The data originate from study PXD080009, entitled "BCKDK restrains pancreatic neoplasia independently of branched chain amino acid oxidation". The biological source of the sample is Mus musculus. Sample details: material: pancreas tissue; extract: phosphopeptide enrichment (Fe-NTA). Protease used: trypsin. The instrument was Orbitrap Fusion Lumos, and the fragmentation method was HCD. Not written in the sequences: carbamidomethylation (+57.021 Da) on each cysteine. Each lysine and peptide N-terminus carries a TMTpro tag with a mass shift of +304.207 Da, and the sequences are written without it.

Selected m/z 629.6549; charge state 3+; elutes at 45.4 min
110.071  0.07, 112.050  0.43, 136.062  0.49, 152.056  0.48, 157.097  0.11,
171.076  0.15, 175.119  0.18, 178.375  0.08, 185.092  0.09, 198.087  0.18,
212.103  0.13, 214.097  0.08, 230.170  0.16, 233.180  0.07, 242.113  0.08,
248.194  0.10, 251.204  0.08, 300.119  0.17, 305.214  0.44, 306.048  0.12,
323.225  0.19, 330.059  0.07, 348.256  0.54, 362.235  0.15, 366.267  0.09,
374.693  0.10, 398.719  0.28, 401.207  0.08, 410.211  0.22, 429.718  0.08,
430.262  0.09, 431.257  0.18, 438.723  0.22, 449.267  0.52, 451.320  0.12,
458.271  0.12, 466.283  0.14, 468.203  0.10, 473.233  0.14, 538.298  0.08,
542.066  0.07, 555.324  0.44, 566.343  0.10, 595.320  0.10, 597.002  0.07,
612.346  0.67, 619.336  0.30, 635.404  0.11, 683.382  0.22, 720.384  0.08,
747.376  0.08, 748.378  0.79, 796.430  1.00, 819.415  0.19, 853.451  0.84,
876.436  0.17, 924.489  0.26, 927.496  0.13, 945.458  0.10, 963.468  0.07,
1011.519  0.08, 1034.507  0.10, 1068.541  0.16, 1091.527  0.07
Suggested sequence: GSP(+15.99)GEAGSAGP(+15.99)AGPP(+15.99)GLR
Confidence in the match: 75%
Alternative assignments: other [25%]
Peak identities: 175.119 is y1, 458.271 is y4, 555.324 is y5, 612.346 is y6, 683.382 is y7, 796.430 is y8, 398.719 is y8(2+), 853.451 is y9, 924.489 is y10, 1011.519 is y11, 1068.541 is y12, 362.235 is b1, 449.267 is b2, 619.336 is b4, 748.378 is b5, 819.415 is b6, 876.436 is b7, 963.468 is b8, 1034.507 is b9, 1091.527 is b10, 538.298 is y5-NH3, 595.320 is y6-NH3, 431.257 is b2-H2O, 945.458 is b8-H2O, 720.384 is a5, 157.097 is P(+15.99)A-CO internal, 171.076 is P(+15.99)G internal, 185.092 is P(+15.99)A internal, 242.113 is AGP(+15.99) internal, 300.119 is P(+15.99)GE internal, 305.214 is intact tag